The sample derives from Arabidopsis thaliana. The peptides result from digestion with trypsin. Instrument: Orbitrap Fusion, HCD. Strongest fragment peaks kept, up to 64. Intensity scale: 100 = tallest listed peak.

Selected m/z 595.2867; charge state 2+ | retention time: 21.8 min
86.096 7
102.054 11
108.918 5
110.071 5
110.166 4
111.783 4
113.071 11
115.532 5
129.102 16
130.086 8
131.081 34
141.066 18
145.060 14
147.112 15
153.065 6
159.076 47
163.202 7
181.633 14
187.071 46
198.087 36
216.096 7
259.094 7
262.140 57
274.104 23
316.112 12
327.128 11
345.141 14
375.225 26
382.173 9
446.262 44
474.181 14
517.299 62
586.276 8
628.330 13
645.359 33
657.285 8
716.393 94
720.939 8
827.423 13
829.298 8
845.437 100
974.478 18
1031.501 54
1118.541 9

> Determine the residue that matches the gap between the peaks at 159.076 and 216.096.
Observed difference: 57.020. Matching residue: glycine (G). Residue mass: 57.021.

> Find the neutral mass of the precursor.
1188.559 Da, where the mass equals 2 times (m/z − 1.00728).

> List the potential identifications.
ASGEEAQAAIDK
Confidence in the match: near certain

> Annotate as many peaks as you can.
y1: 147.11
y2: 262.14
y3: 375.23
y4: 446.26
y5: 517.30
y6: 645.36
y7: 716.39
y8: 845.44
y9: 974.48
y10: 1031.50
y11: 1118.54
b2: 159.08
b3: 216.10
b4: 345.14
b5: 474.18
y1-H2O: 129.10
y1-NH3: 130.09
y6-NH3: 628.33
y8-H2O: 827.42
b2-H2O: 141.07
b3-H2O: 198.09
b4-H2O: 327.13
a2: 131.08
p-H2O++: 586.28
internal SG: 145.06
internal GE: 187.07
internal EE: 259.09
internal SGE: 274.10
internal GEE: 316.11
Imm-L/I: 86.10
Imm-E: 102.05

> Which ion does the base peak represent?
Peak at m/z 845.437, assigned y8: the last 8 residues (EAQAAIDK), charge 1+.

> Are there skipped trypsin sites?
Missed sites: 0.

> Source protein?
RRM domain-containing protein (AXX17_At2g31980, A0A178W0G5), residues 143 to 154; number of other genes with the same peptide: 1.

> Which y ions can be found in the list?
y1, y2, y3, y4, y5, y6, y7, y8, y9, y10 and y11.